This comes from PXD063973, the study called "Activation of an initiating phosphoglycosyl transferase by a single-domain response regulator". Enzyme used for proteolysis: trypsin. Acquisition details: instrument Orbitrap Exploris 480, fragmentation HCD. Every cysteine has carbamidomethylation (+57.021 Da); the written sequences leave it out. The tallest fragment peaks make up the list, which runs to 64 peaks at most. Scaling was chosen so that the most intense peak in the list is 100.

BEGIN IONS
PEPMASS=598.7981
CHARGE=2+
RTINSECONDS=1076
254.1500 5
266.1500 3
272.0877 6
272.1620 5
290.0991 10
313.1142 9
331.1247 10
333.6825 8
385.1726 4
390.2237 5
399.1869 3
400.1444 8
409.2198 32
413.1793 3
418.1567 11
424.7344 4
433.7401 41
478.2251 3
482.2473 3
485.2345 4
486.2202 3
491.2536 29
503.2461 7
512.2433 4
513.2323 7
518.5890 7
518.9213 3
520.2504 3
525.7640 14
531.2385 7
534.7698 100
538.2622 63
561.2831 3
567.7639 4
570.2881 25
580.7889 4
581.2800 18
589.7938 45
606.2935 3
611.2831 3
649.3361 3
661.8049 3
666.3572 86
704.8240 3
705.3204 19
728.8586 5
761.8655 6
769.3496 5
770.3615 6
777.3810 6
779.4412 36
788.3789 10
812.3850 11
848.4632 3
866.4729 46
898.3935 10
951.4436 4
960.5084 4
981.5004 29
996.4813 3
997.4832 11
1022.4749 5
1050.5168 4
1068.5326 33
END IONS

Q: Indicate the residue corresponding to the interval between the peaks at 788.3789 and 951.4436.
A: Gap of 163.0647 observed, consistent with residue mass 163.0633 for tyrosine (Y).

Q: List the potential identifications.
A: GASDSLKEYAR [almost certain, 99%]

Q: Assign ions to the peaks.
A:
  272.0877 SDS-H2O internal
  290.0991 SDS internal
  313.1142 b4-H2O
  331.1247 b4
  333.6825 y5^2
  390.2237 y6^2
  400.1444 b5-H2O
  409.2198 y3
  418.1567 b5
  424.7344 y7-H2O^2
  433.7401 y7^2
  482.2473 y8-H2O^2
  491.2536 y8^2
  503.2461 a6
  513.2323 b6-H2O
  520.2504 y4-H2O
  525.7640 y9-H2O^2
  531.2385 b6
  534.7698 y9^2
  538.2622 y4
  561.2831 y10-H2O^2
  570.2881 y10^2
  589.7938 precursor-H2O^2
  649.3361 y5-NH3
  666.3572 y5
  770.3615 b8-H2O
  779.4412 y6
  788.3789 b8
  848.4632 y7-H2O
  866.4729 y7
  951.4436 b9
  981.5004 y8
  1022.4749 b10
  1050.5168 y9-H2O
  1068.5326 y9

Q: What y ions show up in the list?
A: y3, y4, y5, y6, y7, y8, y9 and y10.

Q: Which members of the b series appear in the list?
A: b4, b5, b6, b8, b9 and b10.

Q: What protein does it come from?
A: Ribosome hibernation promoting factor (yfiA, Q1DDE8), residues 11 to 21.